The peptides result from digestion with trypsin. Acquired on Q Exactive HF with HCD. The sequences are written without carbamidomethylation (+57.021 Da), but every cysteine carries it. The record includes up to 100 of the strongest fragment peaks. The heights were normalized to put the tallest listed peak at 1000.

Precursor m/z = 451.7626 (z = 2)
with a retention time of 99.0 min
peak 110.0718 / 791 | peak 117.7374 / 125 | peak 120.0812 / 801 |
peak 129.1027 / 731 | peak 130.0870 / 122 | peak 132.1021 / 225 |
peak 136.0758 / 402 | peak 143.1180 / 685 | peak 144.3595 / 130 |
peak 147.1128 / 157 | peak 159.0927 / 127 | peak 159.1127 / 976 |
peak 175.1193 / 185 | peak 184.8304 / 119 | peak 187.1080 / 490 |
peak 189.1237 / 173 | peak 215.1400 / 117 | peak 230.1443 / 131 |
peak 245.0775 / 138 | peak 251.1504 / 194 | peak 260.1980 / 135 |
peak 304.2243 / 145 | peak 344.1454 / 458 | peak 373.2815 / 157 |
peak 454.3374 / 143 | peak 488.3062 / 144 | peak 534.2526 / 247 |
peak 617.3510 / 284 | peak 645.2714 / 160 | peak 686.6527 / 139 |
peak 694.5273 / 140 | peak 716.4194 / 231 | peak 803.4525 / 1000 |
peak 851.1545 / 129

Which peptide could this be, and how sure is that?
- VSVEDLLK: 0.99

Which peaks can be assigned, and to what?
y7 = 803.4525 | a2 = 159.1127 | y1-H2O = 129.1027 | b2 = 187.1080 | internal VED = 344.1454 | y5 = 617.3510 | y6 = 716.4194 | y3 = 373.2815 | y1 = 147.1128 | y4 = 488.3062 | y2 = 260.1980 | y1-NH3 = 130.0870

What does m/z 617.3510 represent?
The peak at m/z 617.3510 comes from y5, that is, the last 5 residues (EDLLK), charge 1+.

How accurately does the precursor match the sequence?
Computed m/z 451.7633, giving -1.6 ppm error.

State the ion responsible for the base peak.
The ion y7 gives the peak at m/z 803.4525; it corresponds to the last 7 residues (SVEDLLK), charge 1+.